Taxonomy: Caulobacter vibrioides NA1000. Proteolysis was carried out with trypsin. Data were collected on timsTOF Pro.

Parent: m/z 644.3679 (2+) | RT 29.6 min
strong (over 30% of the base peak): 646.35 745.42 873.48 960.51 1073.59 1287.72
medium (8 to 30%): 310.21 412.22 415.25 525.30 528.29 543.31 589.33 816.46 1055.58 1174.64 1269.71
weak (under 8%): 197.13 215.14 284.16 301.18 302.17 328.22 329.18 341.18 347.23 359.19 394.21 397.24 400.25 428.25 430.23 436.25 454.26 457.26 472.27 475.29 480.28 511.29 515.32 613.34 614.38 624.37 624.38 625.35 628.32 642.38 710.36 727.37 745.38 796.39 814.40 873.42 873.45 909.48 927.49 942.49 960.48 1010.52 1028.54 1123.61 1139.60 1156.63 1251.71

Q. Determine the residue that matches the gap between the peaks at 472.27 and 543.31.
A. Taking the difference yields 71.04, in agreement with alanine (A), residue mass 71.04.

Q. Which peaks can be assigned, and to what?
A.
m/z 347.23: y3
m/z 475.29: y4
m/z 589.33: y5
m/z 646.35: y6
m/z 745.42: y7
m/z 816.46: y8
m/z 873.48: y9
m/z 960.51: y10
m/z 1073.59: y11
m/z 1174.64: y12
m/z 215.14: b2
m/z 328.22: b3
m/z 415.25: b4
m/z 472.27: b5
m/z 543.31: b6
m/z 642.38: b7
m/z 1028.54: b11
m/z 1055.58: y11-H2O
m/z 528.29: y11-H2O++
m/z 1156.63: y12-H2O
m/z 197.13: b2-H2O
m/z 310.21: b3-H2O
m/z 397.24: b4-H2O
m/z 454.26: b5-H2O
m/z 525.30: b6-H2O
m/z 624.37: b7-H2O
m/z 1010.52: b11-H2O
m/z 1123.61: b12-H2O
m/z 515.32: a6
m/z 614.38: a7
m/z 1287.72: precursor
m/z 284.16: int. TLS-H2O
m/z 302.17: int. TLS
m/z 329.18: int. QSI
m/z 359.19: int. TLSG

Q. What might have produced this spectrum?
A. LTLSGAVGNQSIK (very strong)

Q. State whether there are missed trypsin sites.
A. None present.

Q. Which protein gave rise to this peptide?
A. Porin (CCNA_02741, A0A0H3CBE4), residues 168 to 180.

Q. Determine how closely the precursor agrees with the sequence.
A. Referenced to the computed m/z of 644.3670, the error is +1.4 ppm.

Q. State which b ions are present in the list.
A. b2, b3, b4, b5, b6, b7 and b11.